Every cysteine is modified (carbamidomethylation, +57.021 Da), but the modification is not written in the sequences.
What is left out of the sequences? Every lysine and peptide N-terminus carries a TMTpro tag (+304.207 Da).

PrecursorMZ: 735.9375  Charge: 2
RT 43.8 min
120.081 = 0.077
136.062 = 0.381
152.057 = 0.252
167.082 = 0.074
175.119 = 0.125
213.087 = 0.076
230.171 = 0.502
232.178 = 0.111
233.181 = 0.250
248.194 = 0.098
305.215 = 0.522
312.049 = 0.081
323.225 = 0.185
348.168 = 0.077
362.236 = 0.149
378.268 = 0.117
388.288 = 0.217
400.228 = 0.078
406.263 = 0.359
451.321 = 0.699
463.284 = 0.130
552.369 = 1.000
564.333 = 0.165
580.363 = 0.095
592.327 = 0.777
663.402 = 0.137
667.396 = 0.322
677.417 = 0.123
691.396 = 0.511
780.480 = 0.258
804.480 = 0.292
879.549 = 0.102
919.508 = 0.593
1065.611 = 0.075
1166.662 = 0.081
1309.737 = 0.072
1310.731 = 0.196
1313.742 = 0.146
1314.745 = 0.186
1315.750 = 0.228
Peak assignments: 305.215 = cleaved tag, 378.268 = a1, 406.263 = b1, 451.321 = y1, 463.284 = b2, 552.369 = y2, 564.333 = a3, 592.327 = b3, 663.402 = a4, 667.396 = y3, 691.396 = b4, 780.480 = y4, 804.480 = b5, 879.549 = y5, 919.508 = b6, 1065.611 = y7
Ranking:
* TGEVIDTK, 0.99
Formula: C52[13C]14H113N11[15N]4O21
Bond coverage: 7 of 7
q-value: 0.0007
Source protein: Protein FAM3C (Fam3c, Q91VU0)
Position in protein: 113-120
Protein's organism: Mus musculus
Order not fixed by the main ion series: none

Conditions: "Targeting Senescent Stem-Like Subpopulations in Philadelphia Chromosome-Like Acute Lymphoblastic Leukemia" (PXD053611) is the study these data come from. This one is from Mus musculus. The sample: run type: fraction series; material: leukemia cells from xenograft; health: CRLF2-rearranged Ph-like B-cell acute lymphoblastic leukemia; treatment: ruxolitinib in vivo; extract: TiO2 phosphopeptide enrichment; mixed channels: ruxolitinib 0, 3, 7, 28, 56 days in two xenograft models; fraction: 3. Digestion: trypsin. For these measurements the instrument was Q Exactive HF and fragmentation was done by HCD.